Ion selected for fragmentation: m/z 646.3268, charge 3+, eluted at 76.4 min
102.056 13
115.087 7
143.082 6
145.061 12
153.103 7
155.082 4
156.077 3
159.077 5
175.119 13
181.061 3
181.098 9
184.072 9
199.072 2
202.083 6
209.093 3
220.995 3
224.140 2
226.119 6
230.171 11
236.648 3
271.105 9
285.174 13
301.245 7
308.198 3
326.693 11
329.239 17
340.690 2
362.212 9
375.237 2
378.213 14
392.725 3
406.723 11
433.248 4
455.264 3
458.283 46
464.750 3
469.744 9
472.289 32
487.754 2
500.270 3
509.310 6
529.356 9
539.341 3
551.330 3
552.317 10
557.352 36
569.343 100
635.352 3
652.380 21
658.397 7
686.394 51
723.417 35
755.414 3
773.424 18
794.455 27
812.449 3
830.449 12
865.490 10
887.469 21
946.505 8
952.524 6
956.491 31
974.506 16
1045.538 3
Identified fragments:
102.06,immonium E
115.09,int. AA-CO
143.08,int. AA
145.06,int. SG
159.08,int. SA
175.12,y1
184.07,int. SGG-H2O
202.08,int. SGG
230.17,whole tag
236.65,y4^2
285.17,y5^2
301.25,a1
308.20,int. PPL
326.69,y6-H3PO4^2
329.24,b1
362.21,y7-H3PO4^2
375.24,y3
433.25,y9-H3PO4^2
455.26,y4-NH3
458.28,b2
472.29,y4
529.36,a3
539.34,b3-H2O
551.33,y5-H2O
552.32,y5-NH3
557.35,b3
569.34,y5
652.38,y6-H3PO4
658.40,a4
686.39,b4
723.42,y7-H3PO4
755.41,b5-H2O
773.42,b5
794.46,y8-H3PO4
830.45,b6
865.49,y9-H3PO4
887.47,b7
946.51,a8
952.52,y10-H3PO4
956.49,b8-H2O
974.51,b8
1045.54,b9
Candidates:
1. [+229.1629]-VEVESGGSAAAT[+79.9663]PPLSR	99%
PTMs: a TMT 6/10/11-plex tag on the N-terminus and phosphorylation on T12 | Calculated monoisotopic mass: 1935.9506 Da | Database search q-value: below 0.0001 | Taxon: Mus musculus | Order not fixed by the main ion series: A10-T12, L15-S16

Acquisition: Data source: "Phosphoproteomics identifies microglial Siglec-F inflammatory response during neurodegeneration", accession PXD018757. The material is from Mus musculus. The sample: method: TMT labelled, phosphopeptide enrichment, LC-MS/MS. Enzyme used for proteolysis: trypsin. Fragmentation used: HCD.